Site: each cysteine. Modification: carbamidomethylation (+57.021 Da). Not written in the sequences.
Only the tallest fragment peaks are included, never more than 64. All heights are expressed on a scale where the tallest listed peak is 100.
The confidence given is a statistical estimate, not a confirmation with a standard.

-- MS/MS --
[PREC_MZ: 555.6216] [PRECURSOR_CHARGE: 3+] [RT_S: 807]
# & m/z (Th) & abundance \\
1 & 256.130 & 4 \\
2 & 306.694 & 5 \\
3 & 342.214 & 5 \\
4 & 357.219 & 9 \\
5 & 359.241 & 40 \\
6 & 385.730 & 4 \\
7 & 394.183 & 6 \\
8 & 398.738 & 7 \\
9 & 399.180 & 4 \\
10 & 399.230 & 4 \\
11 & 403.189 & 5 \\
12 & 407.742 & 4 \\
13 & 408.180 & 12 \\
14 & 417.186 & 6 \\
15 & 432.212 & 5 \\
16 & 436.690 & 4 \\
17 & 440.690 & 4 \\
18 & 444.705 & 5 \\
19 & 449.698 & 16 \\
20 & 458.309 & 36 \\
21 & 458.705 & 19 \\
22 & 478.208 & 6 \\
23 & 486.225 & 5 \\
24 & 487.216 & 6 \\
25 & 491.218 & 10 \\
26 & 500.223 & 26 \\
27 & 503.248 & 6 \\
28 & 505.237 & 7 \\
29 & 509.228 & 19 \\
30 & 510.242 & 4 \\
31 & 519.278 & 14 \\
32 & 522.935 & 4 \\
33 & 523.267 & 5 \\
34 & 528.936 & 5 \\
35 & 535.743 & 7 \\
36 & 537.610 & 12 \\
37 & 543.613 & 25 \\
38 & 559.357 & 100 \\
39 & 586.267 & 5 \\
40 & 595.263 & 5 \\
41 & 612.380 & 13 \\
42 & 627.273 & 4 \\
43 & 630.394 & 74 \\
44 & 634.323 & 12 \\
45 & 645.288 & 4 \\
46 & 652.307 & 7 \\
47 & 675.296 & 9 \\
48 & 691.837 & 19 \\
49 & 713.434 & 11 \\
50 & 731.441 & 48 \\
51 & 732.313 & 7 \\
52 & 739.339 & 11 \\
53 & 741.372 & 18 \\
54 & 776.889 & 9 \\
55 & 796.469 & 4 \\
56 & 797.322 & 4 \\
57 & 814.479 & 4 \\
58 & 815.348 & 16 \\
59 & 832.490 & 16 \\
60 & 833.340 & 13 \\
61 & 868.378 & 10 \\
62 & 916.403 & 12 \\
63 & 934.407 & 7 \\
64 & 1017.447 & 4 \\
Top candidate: TSDKAGDGTTTATVLAR - 99%
Modifications: none; Formula: C67H117N21O28; Calculated mass: 1663.8377 Da; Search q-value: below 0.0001; From protein: Chaperonin GroEL 1 (groEL1, Q1D3Y5); Position in protein: 81-97; Residues the ladder does not order: T1-K4, G6-D7, L15-R17
Labelled peaks: 359.24 y3 | 458.31 y4 | 559.36 y5 | 630.39 y6 | 731.44 y7 | 832.49 y8 | 432.21 b4 | 503.25 b5 | 675.30 b7 | 732.31 b8 | 417.19 b9 2+ | 934.41 b10 | 342.21 y3-NH3 | 612.38 y6-H2O | 306.69 y6-H2O 2+ | 713.43 y7-H2O | 357.22 y7-H2O 2+ | 814.48 y8-H2O | 407.74 y8-H2O 2+ | 486.23 b5-NH3 | 815.35 b9-H2O | 408.18 b9-H2O 2+ | 916.40 b10-H2O | 458.71 b10-H2O 2+ | 1017.45 b11-H2O | 509.23 b11-H2O 2+

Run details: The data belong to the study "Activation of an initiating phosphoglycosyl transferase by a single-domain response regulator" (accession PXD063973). The sample was sourced from Myxococcus xanthus DK 1622. Sample conditions: strain: DK1622 background; material: cells. Proteins were cut into peptides with trypsin. Spectra were recorded on Orbitrap Exploris 480 using HCD fragmentation.